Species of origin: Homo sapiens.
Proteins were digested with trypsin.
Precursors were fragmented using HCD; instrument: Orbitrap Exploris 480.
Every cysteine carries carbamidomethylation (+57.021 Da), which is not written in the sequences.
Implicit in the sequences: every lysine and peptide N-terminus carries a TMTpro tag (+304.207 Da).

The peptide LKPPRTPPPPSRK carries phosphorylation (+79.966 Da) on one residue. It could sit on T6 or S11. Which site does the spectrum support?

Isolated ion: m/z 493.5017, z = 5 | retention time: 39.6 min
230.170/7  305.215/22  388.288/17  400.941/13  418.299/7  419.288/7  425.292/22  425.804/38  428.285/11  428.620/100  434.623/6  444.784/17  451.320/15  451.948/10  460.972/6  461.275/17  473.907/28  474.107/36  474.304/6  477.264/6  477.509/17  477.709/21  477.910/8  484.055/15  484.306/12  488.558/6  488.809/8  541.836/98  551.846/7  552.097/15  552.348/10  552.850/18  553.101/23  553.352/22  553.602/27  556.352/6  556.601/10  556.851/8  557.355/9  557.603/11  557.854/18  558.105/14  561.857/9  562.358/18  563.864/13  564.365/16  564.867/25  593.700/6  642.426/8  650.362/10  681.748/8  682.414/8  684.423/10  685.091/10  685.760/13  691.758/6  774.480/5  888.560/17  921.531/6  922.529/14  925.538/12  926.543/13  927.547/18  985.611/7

What is seen for y5(2+) at 444.784, y7(2+) at 541.836 and y5 at 888.560 fits T6 and does not fit S11. LKPPRT(ph)PPPPSRK, with T6 as the site.

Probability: 99%
Peak labels:
- 541.836: y7(2+)
- 425.804: b2(2+)
- 474.107: precursor-H3PO4(5+)+i
- 473.907: precursor-H3PO4(5+)
- 305.215: tag ion
- 444.784: y5(2+)
- 888.560: y5
- 461.275: b6(3+)
- 451.320: y1
- 400.941: b5(3+)
- 484.306: y6-H2O(2+)
- 642.426: b6-H3PO4(2+)
- 682.414: b6-H2O(2+)
- 985.611: y6
- 418.299: b1
- 474.304: precursor-H3PO4(5+)+2i
- 774.480: y4-NH3